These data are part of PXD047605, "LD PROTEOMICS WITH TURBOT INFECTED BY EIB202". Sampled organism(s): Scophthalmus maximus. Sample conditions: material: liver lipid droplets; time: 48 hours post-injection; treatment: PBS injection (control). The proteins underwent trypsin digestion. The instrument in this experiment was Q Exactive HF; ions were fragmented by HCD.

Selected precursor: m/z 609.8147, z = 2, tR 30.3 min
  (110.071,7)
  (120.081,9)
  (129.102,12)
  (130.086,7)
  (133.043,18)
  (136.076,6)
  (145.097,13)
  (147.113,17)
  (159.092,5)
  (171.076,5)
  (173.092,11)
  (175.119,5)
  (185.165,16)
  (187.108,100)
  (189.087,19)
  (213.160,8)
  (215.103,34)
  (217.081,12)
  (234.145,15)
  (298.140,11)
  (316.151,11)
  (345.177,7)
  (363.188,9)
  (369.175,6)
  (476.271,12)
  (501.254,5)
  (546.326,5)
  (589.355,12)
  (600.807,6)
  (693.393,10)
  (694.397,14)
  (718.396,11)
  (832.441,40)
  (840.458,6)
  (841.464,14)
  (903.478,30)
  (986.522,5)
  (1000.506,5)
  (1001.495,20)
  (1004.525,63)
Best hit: DVTANELLESK [99%]
Modified residues: none; Formula: C51H87N13O21; Share of listed intensity explained: 74%; Cleavages seen: 9 of 10; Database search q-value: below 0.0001; Order not fixed by the main ion series: D1-V2
Assigned peaks: y1 at 147.113 | y2 at 234.145 | y3 at 363.188 | y4 at 476.271 | y5 at 589.355 | y6 at 718.396 | y7 at 832.441 | y8 at 903.478 | y9 at 1004.525 | b2 at 215.103 | b3 at 316.151 | y1-H2O at 129.102 | y1-NH3 at 130.086 | y3-H2O at 345.177 | y9-H2O at 986.522 | b3-H2O at 298.140 | b4-H2O at 369.175 | a2 at 187.108 | precursor-H2O++ at 600.807 | internal-TA-CO at 145.097 | internal-TA at 173.092 | internal-ES-CO at 189.087 | internal-ES at 217.081